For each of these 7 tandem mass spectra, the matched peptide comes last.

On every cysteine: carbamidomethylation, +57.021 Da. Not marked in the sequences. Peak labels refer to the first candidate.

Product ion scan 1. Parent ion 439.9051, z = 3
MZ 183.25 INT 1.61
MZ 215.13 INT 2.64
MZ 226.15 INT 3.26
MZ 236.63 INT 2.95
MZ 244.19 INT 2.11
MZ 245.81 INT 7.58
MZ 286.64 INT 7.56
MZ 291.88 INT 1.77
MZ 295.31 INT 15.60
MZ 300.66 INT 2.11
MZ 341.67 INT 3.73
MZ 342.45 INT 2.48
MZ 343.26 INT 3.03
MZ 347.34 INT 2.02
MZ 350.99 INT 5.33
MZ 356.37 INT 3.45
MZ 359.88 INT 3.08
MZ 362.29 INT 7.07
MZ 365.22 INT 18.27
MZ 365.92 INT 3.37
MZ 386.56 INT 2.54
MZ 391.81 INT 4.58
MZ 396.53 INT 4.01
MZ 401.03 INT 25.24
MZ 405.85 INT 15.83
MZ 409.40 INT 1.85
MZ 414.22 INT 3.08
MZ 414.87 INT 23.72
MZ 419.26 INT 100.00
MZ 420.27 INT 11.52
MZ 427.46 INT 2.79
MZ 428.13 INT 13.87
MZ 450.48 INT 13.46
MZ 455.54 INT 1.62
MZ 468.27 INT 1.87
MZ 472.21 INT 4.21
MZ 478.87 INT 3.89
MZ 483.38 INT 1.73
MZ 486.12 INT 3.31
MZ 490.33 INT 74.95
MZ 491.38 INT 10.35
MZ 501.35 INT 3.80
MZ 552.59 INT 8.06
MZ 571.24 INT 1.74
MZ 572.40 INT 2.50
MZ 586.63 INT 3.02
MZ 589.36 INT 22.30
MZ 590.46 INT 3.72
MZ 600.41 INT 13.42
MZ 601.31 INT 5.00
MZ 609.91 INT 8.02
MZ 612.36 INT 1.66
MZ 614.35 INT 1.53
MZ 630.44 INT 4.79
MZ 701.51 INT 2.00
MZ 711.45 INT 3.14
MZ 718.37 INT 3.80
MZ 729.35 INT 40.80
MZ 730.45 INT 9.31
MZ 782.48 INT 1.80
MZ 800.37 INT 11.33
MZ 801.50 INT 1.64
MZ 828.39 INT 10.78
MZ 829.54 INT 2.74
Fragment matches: y3 362.29, y4 419.26, y5 490.33, y6 589.36, y6²⁺ 295.31, y7 718.37, y7²⁺ 359.88, y11²⁺ 552.59, y12²⁺ 609.91, b2 215.13, b3 343.26, b5 501.35, b6 600.41, b6²⁺ 300.66, b7 729.35, b7²⁺ 365.22, b8 828.39, b8²⁺ 414.87, b9²⁺ 450.48, b10²⁺ 478.87, y2-NH3 244.19, b7-H2O 711.45, b8-H2O²⁺ 405.85, y4 13C 420.27, y5 13C 491.38, y6 13C 590.46, b6 13C 601.31, b7 13C 730.45, b8 13C 829.54
Call: VDKGTVEVAGTNK
Est. probability: 0.99
Next best: none found
Formula: C55H96N16O21 | Calculated monoisotopic mass: 1316.6936 Da | Order taken from the database: G4-T5, T11-K13

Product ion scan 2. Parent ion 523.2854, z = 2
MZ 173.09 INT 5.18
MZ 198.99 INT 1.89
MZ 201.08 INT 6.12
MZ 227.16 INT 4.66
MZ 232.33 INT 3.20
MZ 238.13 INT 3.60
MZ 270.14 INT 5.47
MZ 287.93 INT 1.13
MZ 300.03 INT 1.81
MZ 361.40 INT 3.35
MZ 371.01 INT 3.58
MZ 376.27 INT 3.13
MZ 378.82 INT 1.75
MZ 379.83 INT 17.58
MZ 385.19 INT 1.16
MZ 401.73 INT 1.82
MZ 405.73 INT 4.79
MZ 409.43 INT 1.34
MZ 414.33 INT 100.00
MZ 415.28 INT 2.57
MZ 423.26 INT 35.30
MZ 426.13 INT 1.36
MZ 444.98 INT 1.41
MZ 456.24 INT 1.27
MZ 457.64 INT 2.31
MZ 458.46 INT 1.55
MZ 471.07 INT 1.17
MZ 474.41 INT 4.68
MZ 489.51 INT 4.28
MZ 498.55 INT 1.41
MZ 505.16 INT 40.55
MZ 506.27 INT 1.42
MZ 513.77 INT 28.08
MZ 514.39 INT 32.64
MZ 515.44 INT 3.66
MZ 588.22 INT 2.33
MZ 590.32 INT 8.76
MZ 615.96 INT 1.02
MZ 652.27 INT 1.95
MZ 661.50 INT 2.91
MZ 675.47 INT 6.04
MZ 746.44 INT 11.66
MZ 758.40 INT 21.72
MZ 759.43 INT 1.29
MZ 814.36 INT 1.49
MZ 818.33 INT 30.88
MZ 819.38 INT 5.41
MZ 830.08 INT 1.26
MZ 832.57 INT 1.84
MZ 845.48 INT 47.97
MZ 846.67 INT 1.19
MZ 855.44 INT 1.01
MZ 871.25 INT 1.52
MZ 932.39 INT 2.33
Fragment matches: y2 232.33, y3 361.40, y4 474.41, y5 588.22, y6 675.47, y7 746.44, y8 845.48, y8²⁺ 423.26, b2 201.08, y8-H2O²⁺ 414.33, a2 173.09, prec-H2O²⁺ 514.39, y8 13C 846.67
Call: TVVASNLEGR
Est. probability: 0.98
Next best: none found
Formula: C43H76N14O16 | Calculated monoisotopic mass: 1044.5564 Da | Order taken from the database: T1-V2, G9-R10

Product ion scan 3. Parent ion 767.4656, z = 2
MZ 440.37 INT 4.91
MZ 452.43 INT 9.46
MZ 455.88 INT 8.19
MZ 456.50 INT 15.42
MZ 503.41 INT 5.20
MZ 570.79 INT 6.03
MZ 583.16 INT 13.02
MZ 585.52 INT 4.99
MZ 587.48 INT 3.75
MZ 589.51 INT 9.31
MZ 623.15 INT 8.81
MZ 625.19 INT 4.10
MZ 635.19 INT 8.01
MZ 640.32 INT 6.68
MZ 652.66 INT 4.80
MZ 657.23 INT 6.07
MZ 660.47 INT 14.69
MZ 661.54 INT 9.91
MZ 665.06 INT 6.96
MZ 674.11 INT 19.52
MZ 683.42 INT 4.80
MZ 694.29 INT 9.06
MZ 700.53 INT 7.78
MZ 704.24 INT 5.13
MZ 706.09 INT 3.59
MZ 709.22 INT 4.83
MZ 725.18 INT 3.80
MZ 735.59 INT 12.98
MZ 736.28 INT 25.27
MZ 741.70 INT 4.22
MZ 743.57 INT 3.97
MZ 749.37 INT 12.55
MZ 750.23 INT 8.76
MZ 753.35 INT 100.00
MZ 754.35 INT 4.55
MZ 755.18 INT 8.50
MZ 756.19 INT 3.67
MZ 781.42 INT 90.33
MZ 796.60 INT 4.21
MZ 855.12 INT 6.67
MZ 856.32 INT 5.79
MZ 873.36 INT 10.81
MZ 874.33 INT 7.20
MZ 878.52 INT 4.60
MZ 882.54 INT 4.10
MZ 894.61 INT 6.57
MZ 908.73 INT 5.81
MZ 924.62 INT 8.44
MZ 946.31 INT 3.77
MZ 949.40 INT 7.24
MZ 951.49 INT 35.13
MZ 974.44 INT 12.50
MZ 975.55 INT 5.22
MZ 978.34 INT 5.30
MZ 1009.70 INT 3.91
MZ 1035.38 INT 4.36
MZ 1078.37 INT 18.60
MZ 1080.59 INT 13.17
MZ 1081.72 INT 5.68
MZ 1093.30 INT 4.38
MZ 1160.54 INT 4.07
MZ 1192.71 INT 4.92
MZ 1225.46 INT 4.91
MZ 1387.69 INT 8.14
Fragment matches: y4 456.50, y7 781.42, y8 894.61, y9 951.49, y10 1080.59, b5 583.16, b6 640.32, b7 753.35, b9 949.40, b10 1078.37, b13 1387.69, b6-NH3 623.15, b7-NH3 736.28, b7 13C 754.35, y10 13C 1081.72
Call: VLQLEGIPVEPVLK
Est. probability: 0.99
Next best: none found
Formula: C72H124N16O20 | Calculated monoisotopic mass: 1532.9178 Da | Order taken from the database: V1-L4, P8-V9, P11-L13

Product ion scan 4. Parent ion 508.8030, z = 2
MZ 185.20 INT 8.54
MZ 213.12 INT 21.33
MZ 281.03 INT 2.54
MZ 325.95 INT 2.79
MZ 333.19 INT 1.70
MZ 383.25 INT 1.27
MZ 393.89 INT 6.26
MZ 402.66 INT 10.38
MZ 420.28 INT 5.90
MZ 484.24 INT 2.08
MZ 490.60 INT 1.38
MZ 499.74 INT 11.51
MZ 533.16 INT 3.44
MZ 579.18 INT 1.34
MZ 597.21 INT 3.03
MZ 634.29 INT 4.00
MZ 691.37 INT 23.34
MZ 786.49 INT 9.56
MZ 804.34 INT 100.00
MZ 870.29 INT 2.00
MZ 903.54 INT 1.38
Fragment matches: y3 333.19, y4 420.28, y5 533.16, y6 634.29, y7 691.37, y8 804.34, y8²⁺ 402.66, b2 213.12, b3 325.95, b4 383.25, b5 484.24, b6 597.21, b9 870.29, y8-H2O 786.49, y8-H2O²⁺ 393.89, a2 185.20, prec-H2O²⁺ 499.74
Call: LVIGTLSADK
Est. probability: 0.99
Next best: none found
Formula: C45H81N11O15 | Calculated monoisotopic mass: 1015.5914 Da | Order taken from the database: L1-V2, A8-D9

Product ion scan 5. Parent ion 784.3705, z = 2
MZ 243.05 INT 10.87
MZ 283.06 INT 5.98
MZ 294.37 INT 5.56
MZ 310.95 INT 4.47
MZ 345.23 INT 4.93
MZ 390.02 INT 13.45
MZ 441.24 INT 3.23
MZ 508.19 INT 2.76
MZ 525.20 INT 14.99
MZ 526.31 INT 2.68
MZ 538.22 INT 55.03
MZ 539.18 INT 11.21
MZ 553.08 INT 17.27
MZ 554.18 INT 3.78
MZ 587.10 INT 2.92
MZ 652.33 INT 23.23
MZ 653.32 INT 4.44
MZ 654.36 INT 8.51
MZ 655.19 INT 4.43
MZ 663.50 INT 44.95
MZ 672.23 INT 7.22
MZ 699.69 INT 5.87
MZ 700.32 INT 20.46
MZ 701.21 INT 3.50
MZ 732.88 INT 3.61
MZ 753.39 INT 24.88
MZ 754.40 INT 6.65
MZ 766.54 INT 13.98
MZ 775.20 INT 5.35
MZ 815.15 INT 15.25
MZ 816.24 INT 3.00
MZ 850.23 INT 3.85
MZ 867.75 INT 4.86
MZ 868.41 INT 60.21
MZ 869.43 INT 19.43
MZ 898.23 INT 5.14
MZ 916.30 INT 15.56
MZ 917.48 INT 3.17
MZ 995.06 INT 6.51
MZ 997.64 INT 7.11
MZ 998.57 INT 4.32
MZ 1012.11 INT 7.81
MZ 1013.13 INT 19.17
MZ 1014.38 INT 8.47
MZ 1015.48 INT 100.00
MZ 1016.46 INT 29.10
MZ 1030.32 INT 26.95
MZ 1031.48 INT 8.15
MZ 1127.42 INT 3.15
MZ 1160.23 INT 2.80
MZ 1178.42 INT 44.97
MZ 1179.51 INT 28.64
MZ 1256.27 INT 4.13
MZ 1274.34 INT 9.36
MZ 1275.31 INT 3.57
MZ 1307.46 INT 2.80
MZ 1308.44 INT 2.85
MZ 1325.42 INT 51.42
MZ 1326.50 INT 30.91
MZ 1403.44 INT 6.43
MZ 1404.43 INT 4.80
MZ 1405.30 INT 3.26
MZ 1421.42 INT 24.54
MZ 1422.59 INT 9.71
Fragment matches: y3 441.24, y4 538.22, y5 652.33, y6 753.39, y7 868.41, y8 1015.48, y8²⁺ 508.19, y9 1178.42, y10 1325.42, y10²⁺ 663.50, b2 243.05, b3 390.02, b4 553.08, b5 700.32, b6 815.15, b7 916.30, b8 1030.32, b9 1127.42, b10 1274.34, b11 1421.42, y7-H2O 850.23, y10-H2O 1307.46, y10-NH3 1308.44, y10-H2O²⁺ 654.36, b7-H2O 898.23, b11-H2O 1403.44, a4 525.20, a5 672.23, prec-H2O²⁺ 775.20, y4 13C 539.18, b4 13C 554.18, y5 13C 653.32, b5 13C 701.21, y6 13C 754.40, b6 13C 816.24, y7 13C 869.43, b7 13C 917.48, y8 13C 1016.46, b8 13C 1031.48, y9 13C 1179.51, b10 13C 1275.31, y10 13C 1326.50, b11 13C 1422.59
Call: LEFYFDTNPFFK
Est. probability: 0.99
Next best: none found
Formula: C79H102N14O20 | Calculated monoisotopic mass: 1566.7395 Da | Protein match: Nucleosome assembly protein 1;2 (NAP1;2, Q53WK4) | Species: Oryza sativa | Order taken from the database: L1-E2

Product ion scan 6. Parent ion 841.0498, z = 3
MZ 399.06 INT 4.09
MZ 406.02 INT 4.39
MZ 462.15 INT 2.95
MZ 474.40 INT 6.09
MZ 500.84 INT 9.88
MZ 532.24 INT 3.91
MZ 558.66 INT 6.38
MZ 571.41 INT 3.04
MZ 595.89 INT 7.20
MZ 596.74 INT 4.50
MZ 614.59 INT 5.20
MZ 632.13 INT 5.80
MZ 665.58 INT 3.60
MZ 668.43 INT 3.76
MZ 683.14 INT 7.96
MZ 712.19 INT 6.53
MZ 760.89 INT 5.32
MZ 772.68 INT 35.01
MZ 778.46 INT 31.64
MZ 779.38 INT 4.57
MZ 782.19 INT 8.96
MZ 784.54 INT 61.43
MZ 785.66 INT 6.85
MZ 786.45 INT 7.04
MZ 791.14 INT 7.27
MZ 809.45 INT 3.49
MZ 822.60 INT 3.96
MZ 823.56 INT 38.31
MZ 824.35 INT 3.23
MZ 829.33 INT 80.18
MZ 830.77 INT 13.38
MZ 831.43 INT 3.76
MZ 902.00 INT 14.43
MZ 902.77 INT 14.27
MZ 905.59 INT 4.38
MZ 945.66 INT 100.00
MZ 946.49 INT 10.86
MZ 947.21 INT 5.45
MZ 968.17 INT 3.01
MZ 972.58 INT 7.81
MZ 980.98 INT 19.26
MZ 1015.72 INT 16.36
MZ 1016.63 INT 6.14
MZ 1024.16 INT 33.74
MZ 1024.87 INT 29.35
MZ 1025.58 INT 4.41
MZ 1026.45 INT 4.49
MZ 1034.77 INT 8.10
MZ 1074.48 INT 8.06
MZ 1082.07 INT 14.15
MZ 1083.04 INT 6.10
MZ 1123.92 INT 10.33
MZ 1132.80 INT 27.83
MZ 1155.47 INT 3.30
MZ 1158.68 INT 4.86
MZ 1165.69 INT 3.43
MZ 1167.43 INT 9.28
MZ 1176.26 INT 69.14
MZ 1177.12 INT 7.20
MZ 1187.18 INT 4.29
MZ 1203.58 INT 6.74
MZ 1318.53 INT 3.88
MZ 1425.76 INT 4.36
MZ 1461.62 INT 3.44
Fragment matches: y11 1203.58, y16²⁺ 902.00, y17²⁺ 945.66, y18²⁺ 980.98, y19²⁺ 1024.16, y20²⁺ 1082.07, y21²⁺ 1132.80, y22²⁺ 1176.26, y22³⁺ 784.54, b5 474.40, b13 1318.53, b16²⁺ 809.45, b19²⁺ 968.17, y19-H2O²⁺ 1015.72, b11-H2O 1074.48, y21-H2O²⁺ or y21-NH3²⁺ 1123.92, y22-H2O²⁺ or y22-NH3²⁺ 1167.43
Call: GISTDSASVNCLLGLEDDSSTHSR
Est. probability: 0.90
Next best: none found
Formula: C100H165N31O43S | Calculated monoisotopic mass: 2520.1398 Da | Protein match: Os01g0139200 protein (Os01g0139200, A0A9K3Y8D8) | Species: Oryza sativa | Order taken from the database: G1-I2, V9-L13, G14-E16, D17-S19, S20-R24

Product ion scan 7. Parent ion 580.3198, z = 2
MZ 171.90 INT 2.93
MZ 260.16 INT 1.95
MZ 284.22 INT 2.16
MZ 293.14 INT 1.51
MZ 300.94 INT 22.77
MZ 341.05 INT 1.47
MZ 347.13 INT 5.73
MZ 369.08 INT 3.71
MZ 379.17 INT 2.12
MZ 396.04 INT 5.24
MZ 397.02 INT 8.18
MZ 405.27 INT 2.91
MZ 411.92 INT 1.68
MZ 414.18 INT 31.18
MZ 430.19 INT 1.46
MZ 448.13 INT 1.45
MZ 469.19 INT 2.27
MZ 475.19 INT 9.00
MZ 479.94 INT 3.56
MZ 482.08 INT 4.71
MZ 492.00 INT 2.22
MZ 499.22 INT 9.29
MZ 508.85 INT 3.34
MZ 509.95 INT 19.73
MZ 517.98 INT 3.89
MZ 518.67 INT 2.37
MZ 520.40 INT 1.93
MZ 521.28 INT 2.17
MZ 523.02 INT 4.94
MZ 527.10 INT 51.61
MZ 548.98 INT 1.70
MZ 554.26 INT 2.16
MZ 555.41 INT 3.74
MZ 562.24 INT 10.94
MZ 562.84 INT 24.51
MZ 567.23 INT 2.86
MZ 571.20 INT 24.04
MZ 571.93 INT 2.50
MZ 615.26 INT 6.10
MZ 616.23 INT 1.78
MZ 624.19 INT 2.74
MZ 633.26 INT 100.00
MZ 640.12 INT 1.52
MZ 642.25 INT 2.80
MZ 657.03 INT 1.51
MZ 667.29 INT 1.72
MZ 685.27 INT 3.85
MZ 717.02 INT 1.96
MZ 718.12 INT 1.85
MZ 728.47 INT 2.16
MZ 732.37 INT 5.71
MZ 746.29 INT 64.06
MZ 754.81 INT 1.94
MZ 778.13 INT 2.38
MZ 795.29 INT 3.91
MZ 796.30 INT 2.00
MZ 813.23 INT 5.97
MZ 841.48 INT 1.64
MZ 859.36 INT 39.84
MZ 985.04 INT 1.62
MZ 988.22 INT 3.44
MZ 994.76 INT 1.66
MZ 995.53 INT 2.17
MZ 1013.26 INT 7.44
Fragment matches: y3 347.13, y4 475.19, y6 633.26, y7 746.29, y8 859.36, b2 171.90, b3 300.94, b4 414.18, b5 527.10, b7 685.27, b8 813.23, b10 1013.26, y6-H2O 615.26, b4-H2O 396.04, b4-NH3 397.02, b6-NH3 567.23, b8-H2O 795.29, a5 499.22, prec-H2O²⁺ 571.20
Call: NGELIGTQSLK
Est. probability: 0.99
Next best: none found
Formula: C49H86N14O18 | Calculated monoisotopic mass: 1158.6245 Da | Protein match: Phosphomannomutase (PMM, Q7XPW5) | Species: Oryza sativa | Order taken from the database: N1-G2, G6-T7, S9-L10

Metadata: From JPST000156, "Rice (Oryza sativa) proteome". Species of origin: Oryza sativa. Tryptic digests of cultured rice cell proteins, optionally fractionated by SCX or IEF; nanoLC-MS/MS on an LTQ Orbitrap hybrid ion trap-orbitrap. Peptides were generated by digestion with trypsin. The mass spectrometer was LTQ Orbitrap. Fragment tolerance: 0.5 m/z.